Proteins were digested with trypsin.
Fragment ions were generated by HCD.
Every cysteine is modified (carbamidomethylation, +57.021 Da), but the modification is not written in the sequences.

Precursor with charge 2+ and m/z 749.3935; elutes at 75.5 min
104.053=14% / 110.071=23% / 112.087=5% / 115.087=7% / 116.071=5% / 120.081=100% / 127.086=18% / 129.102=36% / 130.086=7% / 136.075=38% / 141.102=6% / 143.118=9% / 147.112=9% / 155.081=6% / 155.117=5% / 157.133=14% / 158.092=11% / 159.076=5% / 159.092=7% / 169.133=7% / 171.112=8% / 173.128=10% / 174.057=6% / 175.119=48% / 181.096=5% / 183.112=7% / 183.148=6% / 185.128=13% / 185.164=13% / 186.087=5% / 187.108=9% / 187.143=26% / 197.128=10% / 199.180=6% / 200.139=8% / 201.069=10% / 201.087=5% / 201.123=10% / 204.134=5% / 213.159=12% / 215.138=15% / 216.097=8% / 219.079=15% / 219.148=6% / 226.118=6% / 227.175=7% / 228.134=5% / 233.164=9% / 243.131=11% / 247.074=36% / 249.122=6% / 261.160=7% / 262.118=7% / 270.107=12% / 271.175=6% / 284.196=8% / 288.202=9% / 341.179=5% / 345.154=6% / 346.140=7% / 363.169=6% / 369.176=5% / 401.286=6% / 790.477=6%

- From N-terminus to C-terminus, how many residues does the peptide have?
  The peptide is 12 residues long.

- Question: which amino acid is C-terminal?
  The residue is arginine (R).

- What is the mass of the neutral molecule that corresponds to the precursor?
  1496.772 Da, where the mass equals 2 times (m/z − 1.00728).

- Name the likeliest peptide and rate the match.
  MDVFNTFIELLR, secure

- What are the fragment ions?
  y1 +R 175.119 | y2 +L 288.202 | y3 +L 401.286 | y6 +FIE 790.477 | b2 +MD 247.074 | b3 +V 346.140 | y1-NH3 158.092 | y2-NH3 271.175 | a2 219.079 | imm(M) 104.053 | imm(R-NH3) 112.087 | imm(F) 120.081

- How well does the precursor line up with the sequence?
  The m/z should be 749.3921 in theory, so the error is +1.8 ppm.